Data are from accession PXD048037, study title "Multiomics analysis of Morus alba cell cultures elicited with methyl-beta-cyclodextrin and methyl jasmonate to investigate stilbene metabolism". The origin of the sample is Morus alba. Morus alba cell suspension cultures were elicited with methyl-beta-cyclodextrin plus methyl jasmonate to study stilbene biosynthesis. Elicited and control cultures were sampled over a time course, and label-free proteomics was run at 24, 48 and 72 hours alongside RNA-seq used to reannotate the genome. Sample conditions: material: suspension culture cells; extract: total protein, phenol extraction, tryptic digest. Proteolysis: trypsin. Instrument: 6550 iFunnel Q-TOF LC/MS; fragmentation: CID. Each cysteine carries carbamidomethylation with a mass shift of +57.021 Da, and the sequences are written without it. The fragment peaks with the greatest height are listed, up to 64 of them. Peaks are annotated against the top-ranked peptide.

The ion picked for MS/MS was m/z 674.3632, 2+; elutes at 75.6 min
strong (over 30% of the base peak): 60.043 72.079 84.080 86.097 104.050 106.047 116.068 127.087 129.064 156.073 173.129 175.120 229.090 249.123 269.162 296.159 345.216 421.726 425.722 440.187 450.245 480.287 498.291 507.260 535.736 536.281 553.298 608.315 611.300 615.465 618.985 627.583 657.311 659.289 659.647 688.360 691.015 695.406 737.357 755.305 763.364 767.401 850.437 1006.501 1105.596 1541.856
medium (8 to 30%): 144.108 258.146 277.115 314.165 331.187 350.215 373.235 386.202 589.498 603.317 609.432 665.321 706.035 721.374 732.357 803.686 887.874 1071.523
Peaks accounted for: 175.120 = y(1) +R; 450.245 = y(4) +AFG; 507.260 = y(5) +G; 608.315 = y(6) +T; 737.357 = y(7) +E; 850.437 = y(8) +I; 425.722 = y(8)^2+; 1105.596 = y(11) +AAL; 553.298 = y(11)^2+; 498.291 = b(5); 296.159 = b(3)-18; 480.287 = b(5)-18; 86.097 = imm(L/I)
Proposed sequence: EIAALIETGAFGR
Confidence in the match: 90%
Modified residues: none | Elemental formula: C60H98N16O19 | Calculated mass: 1346.7194 Da | Error: -5.6 ppm | Share of listed intensity explained: 30% | Bond coverage: 7 of 12 | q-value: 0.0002 | Protein: Putative 26S proteasome non-ATPase regulatory subunit 3 (L484_008359, W9S824) | Position in protein: 30-42 | Precursor neutral mass: 1346.712 Da